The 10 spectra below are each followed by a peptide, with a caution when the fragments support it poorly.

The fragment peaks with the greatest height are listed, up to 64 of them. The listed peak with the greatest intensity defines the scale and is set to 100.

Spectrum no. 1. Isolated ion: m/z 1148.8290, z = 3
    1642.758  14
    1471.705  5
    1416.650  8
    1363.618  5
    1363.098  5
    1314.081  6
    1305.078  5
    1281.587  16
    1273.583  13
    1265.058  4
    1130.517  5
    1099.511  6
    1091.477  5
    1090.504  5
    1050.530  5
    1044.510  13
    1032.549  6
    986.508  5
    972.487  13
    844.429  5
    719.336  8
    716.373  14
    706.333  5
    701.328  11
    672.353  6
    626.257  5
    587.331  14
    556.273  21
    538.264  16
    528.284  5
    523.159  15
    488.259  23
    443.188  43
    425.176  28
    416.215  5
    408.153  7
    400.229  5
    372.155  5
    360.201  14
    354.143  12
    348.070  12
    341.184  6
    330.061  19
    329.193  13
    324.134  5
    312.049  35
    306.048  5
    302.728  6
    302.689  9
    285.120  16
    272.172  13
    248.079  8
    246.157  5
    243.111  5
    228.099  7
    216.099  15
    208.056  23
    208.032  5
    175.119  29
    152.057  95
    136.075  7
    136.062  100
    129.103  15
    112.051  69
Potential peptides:
  TNS(+79.97)SAIYPTGSSM(+15.99)VN(+0.98)GHGNNQQEQQEVQNAR selected as M+1 (40%)
  TNS(+79.97)SAIYPTGSSM(+15.99)VNGHGNNQQEQQEVQNAR selected as M+2 (35%)
  TNSS(+79.97)AIYPTGSSM(+15.99)VNGHGNNQQEQQEVQNAR selected as M+2 (10%)
Annotation, assuming the first: 136.075 is Y immonium; 175.119 is y1; 216.099 is b2; 246.157 is y2; 285.120 is b3-H3PO4; 360.201 is y3; 372.155 is b4-H3PO4; 443.188 is b5-H3PO4; 488.259 is y4; 523.159 is b5-H2O; 556.273 is b6-H3PO4; 587.331 is y5; 716.373 is y6; 719.336 is b7-H3PO4; 844.429 is y7; 972.487 is y8; 1305.078 is y24-H2O++; 1314.081 is y24++; 1471.705 is y12; 1642.758 is y14

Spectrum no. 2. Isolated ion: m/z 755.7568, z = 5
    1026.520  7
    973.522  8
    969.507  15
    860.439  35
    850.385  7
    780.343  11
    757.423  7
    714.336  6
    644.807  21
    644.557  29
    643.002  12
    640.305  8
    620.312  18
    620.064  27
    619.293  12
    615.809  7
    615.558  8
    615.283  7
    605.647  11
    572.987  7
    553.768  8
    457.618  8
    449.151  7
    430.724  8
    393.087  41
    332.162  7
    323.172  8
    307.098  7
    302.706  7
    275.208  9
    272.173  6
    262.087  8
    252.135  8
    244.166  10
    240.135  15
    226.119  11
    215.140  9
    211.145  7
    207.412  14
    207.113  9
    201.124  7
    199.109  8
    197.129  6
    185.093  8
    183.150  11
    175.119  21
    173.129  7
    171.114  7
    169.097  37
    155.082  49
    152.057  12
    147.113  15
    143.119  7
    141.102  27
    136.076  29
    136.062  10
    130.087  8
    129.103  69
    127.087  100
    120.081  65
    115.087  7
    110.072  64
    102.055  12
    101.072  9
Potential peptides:
  GPPAYANTGRDS(+79.97)LNGGDIHEEYHGLVLPTEEEKK selected as M+1 (25%)
  GPPAYANTGRDSLNGGDIHEEY(+79.97)HGLVLPTEEEKK selected as M+1 (15%)
  GPPAYANT(+79.97)GRDSLNGGDIHEEYHGLVLPTEEEKK selected as M+1 (15%)
  GPPAY(+79.97)ANTGRDSLNGGDIHEEYHGLVLPTEEEKK selected as M+1 (5%)
Too few site-determining ions to place the modification firmly.
Annotation, assuming the first: 102.055 is E immonium; 110.072 is H immonium; 127.087 is a2; 129.103 is y1-H2O; 130.087 is y1-NH3; 136.076 is Y immonium; 147.113 is y1; 155.082 is b2; 252.135 is b3; 275.208 is y2; 323.172 is b4; 332.162 is int. PAY; 430.724 is y7++; 714.336 is int. PTEEEK; 860.439 is y7; 973.522 is y8

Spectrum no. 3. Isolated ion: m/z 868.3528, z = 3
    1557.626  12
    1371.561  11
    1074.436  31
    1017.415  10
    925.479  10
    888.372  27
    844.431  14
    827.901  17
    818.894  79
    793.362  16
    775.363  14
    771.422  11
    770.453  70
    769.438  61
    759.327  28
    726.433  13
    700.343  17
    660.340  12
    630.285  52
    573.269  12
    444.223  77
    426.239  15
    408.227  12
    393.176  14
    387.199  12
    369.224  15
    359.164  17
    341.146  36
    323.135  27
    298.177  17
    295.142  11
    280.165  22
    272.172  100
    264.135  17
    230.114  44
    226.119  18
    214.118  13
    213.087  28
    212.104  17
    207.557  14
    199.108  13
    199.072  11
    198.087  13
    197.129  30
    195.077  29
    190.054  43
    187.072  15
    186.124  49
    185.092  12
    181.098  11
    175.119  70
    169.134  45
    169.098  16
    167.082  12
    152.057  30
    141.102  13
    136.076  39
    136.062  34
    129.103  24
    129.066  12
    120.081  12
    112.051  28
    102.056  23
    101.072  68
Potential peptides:
  ETQPVTQYADVS(+79.97)EGEEEGEGPDR selected as M+1 (80%)
  ETQPVTQY(+79.97)ADVSEGEEEGEGPDR selected as M+1 (10%)
  ETQPVT(+79.97)QYADVSEGEEEGEGPDR selected as M+1 (5%)
Too few site-determining ions to place the modification firmly.
Annotation, assuming the first: 101.072 is Q immonium; 102.056 is a1; 136.076 is Y immonium; 175.119 is y1; 213.087 is b2-H2O; 280.165 is int. PVT-H2O; 298.177 is int. PVT; 341.146 is b3-H2O; 387.199 is y3; 393.176 is int. TQY; 426.239 is int. TQPV; 444.223 is y4; 573.269 is y5; 630.285 is y6; 660.340 is int. PVTQYA; 759.327 is y7; 888.372 is y8; 1017.415 is y9; 1074.436 is y10; 1371.561 is y13-H3PO4; 1557.626 is y15-H3PO4

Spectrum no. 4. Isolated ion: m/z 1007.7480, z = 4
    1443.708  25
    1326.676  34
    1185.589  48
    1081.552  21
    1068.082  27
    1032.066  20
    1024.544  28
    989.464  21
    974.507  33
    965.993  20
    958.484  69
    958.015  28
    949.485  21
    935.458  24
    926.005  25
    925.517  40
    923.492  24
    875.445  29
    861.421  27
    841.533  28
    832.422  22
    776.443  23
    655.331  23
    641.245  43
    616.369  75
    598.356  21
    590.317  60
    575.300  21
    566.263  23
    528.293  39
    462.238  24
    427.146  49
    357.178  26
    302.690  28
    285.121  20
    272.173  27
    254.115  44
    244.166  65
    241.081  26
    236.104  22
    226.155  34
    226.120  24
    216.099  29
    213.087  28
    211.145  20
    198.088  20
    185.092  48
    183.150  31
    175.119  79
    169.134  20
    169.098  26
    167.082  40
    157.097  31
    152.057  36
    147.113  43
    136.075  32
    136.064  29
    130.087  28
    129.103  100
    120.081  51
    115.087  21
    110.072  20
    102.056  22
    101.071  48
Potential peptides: not identified

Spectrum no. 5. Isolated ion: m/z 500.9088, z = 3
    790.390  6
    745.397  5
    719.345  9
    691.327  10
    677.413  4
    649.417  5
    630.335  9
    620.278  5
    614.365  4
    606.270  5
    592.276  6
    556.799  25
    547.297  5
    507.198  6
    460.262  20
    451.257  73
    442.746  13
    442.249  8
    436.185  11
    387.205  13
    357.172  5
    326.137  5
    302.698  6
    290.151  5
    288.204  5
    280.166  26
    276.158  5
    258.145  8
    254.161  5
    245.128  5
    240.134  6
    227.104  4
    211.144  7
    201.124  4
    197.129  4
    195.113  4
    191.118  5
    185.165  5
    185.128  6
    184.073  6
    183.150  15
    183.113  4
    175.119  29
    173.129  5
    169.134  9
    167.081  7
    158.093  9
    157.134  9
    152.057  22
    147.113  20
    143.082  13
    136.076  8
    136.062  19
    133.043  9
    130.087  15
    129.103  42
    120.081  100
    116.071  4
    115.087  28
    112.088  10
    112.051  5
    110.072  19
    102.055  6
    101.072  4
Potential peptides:
  AAFPRVS(+79.97)VGVC(+57.02)EK selected as M+1 (99%)
Annotation: 102.055 is E immonium; 112.088 is R-NH3 immonium; 115.087 is a2; 120.081 is F immonium; 129.103 is y1-H2O; 130.087 is y1-NH3; 133.043 is C(cam) immonium; 143.082 is b2; 147.113 is y1; 258.145 is y2-H2O; 276.158 is y2; 290.151 is b3; 387.205 is b4; 436.185 is y3; 556.799 is y10-H3PO4++; 592.276 is y5; 630.335 is y11-H3PO4++

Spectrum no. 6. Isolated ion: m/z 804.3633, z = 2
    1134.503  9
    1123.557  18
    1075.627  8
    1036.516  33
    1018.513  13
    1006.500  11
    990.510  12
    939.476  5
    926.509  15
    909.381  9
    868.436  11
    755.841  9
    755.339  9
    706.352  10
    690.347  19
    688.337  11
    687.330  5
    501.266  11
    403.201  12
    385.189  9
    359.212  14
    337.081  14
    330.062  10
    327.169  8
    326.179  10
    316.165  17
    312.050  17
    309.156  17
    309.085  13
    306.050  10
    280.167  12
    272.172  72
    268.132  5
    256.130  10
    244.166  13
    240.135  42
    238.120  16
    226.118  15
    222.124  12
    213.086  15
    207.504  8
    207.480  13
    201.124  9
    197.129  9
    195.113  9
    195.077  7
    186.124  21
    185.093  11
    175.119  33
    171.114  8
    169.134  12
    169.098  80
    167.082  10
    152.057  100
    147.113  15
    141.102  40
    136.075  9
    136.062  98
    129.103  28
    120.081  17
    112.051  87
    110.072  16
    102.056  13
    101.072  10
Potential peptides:
  APAFSPAGPSQASS(+79.97)PR (60%)
  APAFSPAGPSQAS(+79.97)SPR (30%)
  APAFSPAGPS(+79.97)QASSPR (10%)
Too few site-determining ions to place the modification firmly.
Annotation, assuming the first: 101.072 is Q immonium; 120.081 is F immonium; 141.102 is a2; 169.098 is b2; 175.119 is y1; 222.124 is b3-H2O; 226.118 is int. PAG; 238.120 is int. SPA-H2O; 240.135 is b3; 256.130 is int. SPA; 272.172 is y2; 316.165 is int. PAF; 403.201 is int. PAFS; 868.436 is y9-H3PO4; 909.381 is y8; 939.476 is y10-H3PO4; 1036.516 is y11-H3PO4; 1123.557 is y12-H3PO4; 1134.503 is y11

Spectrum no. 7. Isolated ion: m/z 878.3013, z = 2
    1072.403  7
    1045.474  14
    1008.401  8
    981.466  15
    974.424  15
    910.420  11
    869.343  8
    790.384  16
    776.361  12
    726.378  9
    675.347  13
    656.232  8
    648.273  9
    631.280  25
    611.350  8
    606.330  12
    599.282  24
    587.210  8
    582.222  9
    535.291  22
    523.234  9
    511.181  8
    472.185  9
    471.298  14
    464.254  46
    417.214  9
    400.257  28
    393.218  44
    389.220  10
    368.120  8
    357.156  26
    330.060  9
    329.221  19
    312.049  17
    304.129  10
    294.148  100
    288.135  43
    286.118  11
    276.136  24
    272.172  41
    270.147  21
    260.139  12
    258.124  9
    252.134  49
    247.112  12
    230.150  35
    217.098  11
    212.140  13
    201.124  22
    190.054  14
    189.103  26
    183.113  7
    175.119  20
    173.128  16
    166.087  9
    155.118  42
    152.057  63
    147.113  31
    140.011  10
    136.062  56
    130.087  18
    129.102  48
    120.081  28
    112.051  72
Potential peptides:
  LSS(+79.97)FAS(+79.97)DDS(+79.97)AAAVM(+15.99)K (90%)
  LS(+79.97)SFAS(+79.97)DDS(+79.97)AAAVM(+15.99)K (5%)
Too few site-determining ions to place the modification firmly.
Annotation, assuming the first: 120.081 is F immonium; 129.102 is y1-H2O; 130.087 is y1-NH3; 147.113 is y1; 173.128 is a2; 183.113 is b2-H2O; 201.124 is b2; 230.150 is y2-CH4SO; 270.147 is b3-H3PO4; 276.136 is y2-H2O; 294.148 is y2; 329.221 is y3-CH4SO; 368.120 is b3; 393.218 is y3; 400.257 is y4-CH4SO; 417.214 is b4-H3PO4; 464.254 is y4; 535.291 is y5; 606.330 is y6; 675.347 is y7-H3PO4; 790.384 is y8-H3PO4; 1072.403 is y10-H3PO4

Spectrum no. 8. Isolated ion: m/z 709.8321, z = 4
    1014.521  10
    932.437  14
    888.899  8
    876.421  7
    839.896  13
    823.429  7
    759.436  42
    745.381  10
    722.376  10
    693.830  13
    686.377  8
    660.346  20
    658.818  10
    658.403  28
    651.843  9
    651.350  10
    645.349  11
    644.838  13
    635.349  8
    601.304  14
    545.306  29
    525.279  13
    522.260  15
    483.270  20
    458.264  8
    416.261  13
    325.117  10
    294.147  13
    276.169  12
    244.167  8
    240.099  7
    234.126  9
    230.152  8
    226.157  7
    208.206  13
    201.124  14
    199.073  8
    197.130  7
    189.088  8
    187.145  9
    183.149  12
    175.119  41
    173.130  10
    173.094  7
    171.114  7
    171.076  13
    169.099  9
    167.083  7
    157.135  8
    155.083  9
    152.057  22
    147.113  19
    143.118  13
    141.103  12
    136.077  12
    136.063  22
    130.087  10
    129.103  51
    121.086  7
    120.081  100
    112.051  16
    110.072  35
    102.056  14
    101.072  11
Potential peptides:
  ESGS(+79.97)PAPREPVVHEGQGFATSIDLM(+15.99)K selected as M+1 (45%)
  ES(+79.97)GSPAPREPVVHEGQGFATSIDLM(+15.99)K selected as M+1 (15%)
Too few site-determining ions to place the modification firmly.
Annotation, assuming the first: 101.072 is Q immonium; 102.056 is a1; 110.072 is H immonium; 120.081 is F immonium; 121.086 is F immonium isotope; 129.103 is y1-H2O; 130.087 is y1-NH3; 147.113 is y1; 189.088 is a2; 199.073 is b2-H2O; 230.152 is y2-CH4SO; 294.147 is y2; 458.264 is y4-CH4SO; 522.260 is y4; 635.349 is y5; 722.376 is y6; 823.429 is y7; 888.899 is b17-H2O++

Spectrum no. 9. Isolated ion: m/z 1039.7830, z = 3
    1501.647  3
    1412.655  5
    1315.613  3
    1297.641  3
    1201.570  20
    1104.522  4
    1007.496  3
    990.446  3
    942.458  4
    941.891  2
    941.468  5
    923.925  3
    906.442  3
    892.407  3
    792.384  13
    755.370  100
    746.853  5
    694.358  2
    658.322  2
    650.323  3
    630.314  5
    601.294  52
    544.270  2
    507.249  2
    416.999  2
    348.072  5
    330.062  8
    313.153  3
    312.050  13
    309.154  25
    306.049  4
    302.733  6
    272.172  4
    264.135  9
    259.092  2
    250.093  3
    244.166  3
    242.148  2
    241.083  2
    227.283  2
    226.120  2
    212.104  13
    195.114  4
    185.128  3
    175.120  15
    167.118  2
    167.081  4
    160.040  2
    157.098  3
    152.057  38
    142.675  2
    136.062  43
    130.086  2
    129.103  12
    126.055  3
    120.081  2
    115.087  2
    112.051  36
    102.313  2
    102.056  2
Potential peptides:
  ALATS(+79.97)TMSS(+79.97)PENSAVPPNPPTNPSSASTSR selected as M+1 (15%)
  ALAT(+79.97)STMSS(+79.97)PENSAVPPNPPTNPSSASTSR selected as M+1 (15%)
  ALATS(+79.97)TMSSPENS(+79.97)AVPPNPPTNPSSASTSR selected as M+1 (10%)
  ALAT(+79.97)STMSSPENS(+79.97)AVPPNPPTNPSSASTSR selected as M+1 (10%)
Too few site-determining ions to place the modification firmly.
Annotation, assuming the first: 102.056 is E immonium; 167.118 is b2-H2O; 175.120 is y1; 185.128 is b2; 195.114 is int. PP; 212.104 is int. PN; 309.154 is int. PPN; 313.153 is int. PTN; 601.294 is y12++; 658.322 is y13++; 746.853 is y15-NH3++; 755.370 is y15++; 792.384 is y8; 906.442 is y9; 990.446 is y10-NH3; 1104.522 is y11; 1201.570 is y12; 1315.613 is y13; 1412.655 is y14

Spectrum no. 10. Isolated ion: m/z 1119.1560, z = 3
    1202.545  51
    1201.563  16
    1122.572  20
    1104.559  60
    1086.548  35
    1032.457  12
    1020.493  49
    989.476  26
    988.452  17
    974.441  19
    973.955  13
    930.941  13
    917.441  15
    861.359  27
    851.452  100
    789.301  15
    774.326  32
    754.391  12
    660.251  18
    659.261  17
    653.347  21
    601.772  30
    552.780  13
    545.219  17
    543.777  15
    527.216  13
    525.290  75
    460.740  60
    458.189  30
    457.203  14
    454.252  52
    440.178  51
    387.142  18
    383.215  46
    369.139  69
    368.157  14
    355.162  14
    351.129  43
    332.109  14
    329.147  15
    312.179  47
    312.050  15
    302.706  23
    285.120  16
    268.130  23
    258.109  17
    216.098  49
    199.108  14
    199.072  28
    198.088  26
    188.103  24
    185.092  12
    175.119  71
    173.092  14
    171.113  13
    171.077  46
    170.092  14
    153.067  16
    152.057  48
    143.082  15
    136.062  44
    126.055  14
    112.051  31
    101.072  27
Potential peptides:
  QSSTASDESVEAVSPTSSAGGTDPSS(+79.97)PTQAAAHR selected as M+2 (80%)
  QSSTASDESVEAVSPTSSAGGTDPS(+79.97)SPTQAAAHR selected as M+2 (5%)
Too few site-determining ions to place the modification firmly.
Annotation, assuming the first: 101.072 is a1; 143.082 is int. AA; 171.113 is int. AV; 173.092 is int. TA; 175.119 is y1; 185.092 is int. SP; 188.103 is a2; 198.088 is b2-H2O; 199.072 is b2-NH3; 199.108 is int. PT; 216.098 is b2; 285.120 is b3-H2O; 312.179 is y2; 332.109 is int. SDE; 383.215 is y3; 454.252 is y4; 457.203 is b5-H2O; 458.189 is b5-NH3; 460.740 is y9-H3PO4++; 525.290 is y5; 545.219 is b6-NH3; 552.780 is y11-H3PO4++; 601.772 is y11++; 653.347 is y6; 659.261 is b7-H2O; 660.251 is b7-NH3; 754.391 is y7; 851.452 is y8; 1104.559 is y11-H3PO4; 1202.545 is y11

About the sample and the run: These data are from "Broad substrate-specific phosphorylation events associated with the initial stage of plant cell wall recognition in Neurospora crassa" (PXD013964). The material is from Neurospora crassa. Protease for the digest: trypsin. Mass spectrometer: Q Exactive.